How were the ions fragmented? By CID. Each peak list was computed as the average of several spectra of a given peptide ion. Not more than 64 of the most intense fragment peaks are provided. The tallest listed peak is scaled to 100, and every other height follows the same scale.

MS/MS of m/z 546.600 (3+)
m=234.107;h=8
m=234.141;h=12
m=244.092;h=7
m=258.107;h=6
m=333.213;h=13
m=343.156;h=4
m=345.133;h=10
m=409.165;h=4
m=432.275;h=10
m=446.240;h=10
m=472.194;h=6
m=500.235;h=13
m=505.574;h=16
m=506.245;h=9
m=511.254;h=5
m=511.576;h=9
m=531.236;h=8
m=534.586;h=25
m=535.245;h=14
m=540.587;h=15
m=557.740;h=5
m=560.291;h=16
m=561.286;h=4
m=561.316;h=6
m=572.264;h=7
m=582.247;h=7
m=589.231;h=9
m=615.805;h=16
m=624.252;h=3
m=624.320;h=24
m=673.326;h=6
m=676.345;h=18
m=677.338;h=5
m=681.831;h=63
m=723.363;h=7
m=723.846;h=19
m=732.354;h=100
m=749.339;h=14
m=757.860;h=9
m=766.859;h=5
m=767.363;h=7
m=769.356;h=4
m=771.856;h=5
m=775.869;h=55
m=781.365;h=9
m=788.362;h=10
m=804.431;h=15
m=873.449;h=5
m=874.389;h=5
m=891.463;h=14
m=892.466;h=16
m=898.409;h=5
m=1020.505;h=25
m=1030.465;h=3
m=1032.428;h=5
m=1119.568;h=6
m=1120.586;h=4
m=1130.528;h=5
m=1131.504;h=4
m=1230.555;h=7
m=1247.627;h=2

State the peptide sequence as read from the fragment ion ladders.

The 3+ precursor ion, m/z 546.600, has neutral mass 1636.778 Da.

y series, C-terminal residue first, counted from water plus a proton (19.018):
y2 234.141: +215.123 = tentatively K + S, order unknown
y3 333.213: +99.072 = V
y4 432.275: +99.062 = V
y5 561.316: +129.041 = E
y6 676.345: +115.029 = D
y7 804.431: +128.086 = K
y8 891.463: +87.032 = S
y9 1020.505: +129.042 = E
y10 1119.568: +99.063 = V
y11 1247.627: +128.059 = Q
Subtract the last y ion from the whole peptide (MH+): 390.16 = a gap, not read here

Putting the steps together: <gap 390.16>QVESKDEVV<gap 215.123>. This is not a full sequence.

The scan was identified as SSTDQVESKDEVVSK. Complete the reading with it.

Gap 390.16 -> SSTD (390.139)
Gap 215.123 -> SK (215.127)
Total: 1636.779 Da calculated, 1636.778 Da from the precursor.

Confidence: confident
Ions assigned:
| m/z | ion |
|---|---|
| 234.14 | y2+ |
| 244.09 | int(DQ) |
| 258.11 | b3-H2O+ |
| 333.21 | y3+ |
| 343.16 | int(DQV) |
| 345.13 | int(TDQ) |
| 432.28 | y4+ |
| 446.24 | y8++ |
| 472.19 | int(DQVE) |
| 540.59 | prec-H2O+++ |
| 560.29 | y10++ |
| 561.32 | y5+ |
| 615.81 | y11-NH3++ |
| 624.32 | y11++ |
| 673.33 | y12-NH3++ |
| 676.35 | y6+ |
| 677.34 | y6+ isotope |
| 681.83 | y12++ |
| 723.85 | y13-NH3++ |
| 732.35 | y13++ |
| 766.86 | y14-H2O++ |
| 767.36 | y14-NH3++ |
| 775.87 | y14++ |
| 804.43 | y7+ |
| 873.45 | y8-H2O+ |
| 891.46 | y8+ |
| 1020.51 | y9+ |
| 1119.57 | y10+ |
| 1120.59 | y10+ isotope |
| 1247.63 | y11+ |